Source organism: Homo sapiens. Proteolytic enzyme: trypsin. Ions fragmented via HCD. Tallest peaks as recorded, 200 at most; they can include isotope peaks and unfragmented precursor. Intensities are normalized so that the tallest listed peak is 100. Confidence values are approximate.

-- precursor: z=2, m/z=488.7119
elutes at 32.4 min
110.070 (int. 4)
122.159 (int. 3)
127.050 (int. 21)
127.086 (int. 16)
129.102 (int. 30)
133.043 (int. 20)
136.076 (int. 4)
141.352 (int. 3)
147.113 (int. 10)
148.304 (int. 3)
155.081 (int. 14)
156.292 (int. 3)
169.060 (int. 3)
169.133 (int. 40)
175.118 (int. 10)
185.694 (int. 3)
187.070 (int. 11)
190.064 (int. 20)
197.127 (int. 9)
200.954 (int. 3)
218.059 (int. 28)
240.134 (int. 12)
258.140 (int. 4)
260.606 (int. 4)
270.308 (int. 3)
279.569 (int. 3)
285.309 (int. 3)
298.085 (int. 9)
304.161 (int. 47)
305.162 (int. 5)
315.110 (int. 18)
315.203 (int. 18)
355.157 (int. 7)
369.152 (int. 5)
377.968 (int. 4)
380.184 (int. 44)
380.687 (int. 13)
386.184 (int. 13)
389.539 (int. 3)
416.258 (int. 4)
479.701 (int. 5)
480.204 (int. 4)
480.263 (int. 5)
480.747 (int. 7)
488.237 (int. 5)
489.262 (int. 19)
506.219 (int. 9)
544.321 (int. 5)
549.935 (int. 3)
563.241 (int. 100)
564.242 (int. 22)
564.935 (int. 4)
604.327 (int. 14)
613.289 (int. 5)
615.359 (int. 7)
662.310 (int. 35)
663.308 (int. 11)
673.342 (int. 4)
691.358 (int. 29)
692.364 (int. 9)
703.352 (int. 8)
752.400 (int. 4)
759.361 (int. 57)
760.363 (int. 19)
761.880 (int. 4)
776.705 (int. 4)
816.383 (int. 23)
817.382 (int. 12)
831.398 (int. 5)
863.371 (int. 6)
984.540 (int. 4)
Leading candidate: C(+57.02)GPVGSDER
Posterior probability: 0.99
Modifications: carbamidomethylation on C1 | Elemental formula: C37H61N13O16S | Error: +1.3 ppm | Share of listed intensity explained: 63% | Protein: GTPase IMAP family member 2 (GIMAP2, Q9UG22) | Position in protein: 227-235 | Organism: Homo sapiens
Peak labels: 175.118 = y1; 304.161 = y2; 506.219 = y4; 563.241 = y5; 662.310 = y6; 759.361 = y7; 380.184 = y7 2+; 816.383 = y8; 218.059 = b2; 315.110 = b3; 133.043 = a1; 190.064 = a2; 479.701 = p-H2O 2+; 127.086 = int GP-CO; 155.081 = int GP; 169.133 = int PV-CO; 197.127 = int PV; 305.162 = y2 isotope; 380.687 = y7 2+ isotope; 480.204 = p-H2O 2+ isotope; 564.242 = y5 isotope; 663.308 = y6 isotope; 760.363 = y7 isotope; 817.382 = y8 isotope